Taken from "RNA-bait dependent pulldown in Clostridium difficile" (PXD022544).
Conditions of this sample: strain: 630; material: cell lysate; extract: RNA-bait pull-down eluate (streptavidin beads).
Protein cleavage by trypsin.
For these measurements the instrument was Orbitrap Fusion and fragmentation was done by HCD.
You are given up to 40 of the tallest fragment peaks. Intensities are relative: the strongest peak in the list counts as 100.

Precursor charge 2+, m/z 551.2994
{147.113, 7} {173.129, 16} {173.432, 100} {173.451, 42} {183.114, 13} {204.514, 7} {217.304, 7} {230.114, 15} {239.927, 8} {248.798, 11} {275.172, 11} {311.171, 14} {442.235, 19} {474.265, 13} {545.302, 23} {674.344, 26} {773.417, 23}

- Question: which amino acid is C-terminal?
  K (lysine).

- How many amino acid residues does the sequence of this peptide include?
  It has 10 residues.

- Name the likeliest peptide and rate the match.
  VTQVEAAQQK (0.99)

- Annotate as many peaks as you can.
  y1 +K 147.11, y2 +Q 275.17, y4 +AQ 474.27, y5 +A 545.30, y6 +E 674.34, y7 +V 773.42, y8-H2O++ 442.24, b2-H2O 183.11, b3-H2O 311.17, a2 173.13, int. TQ 230.11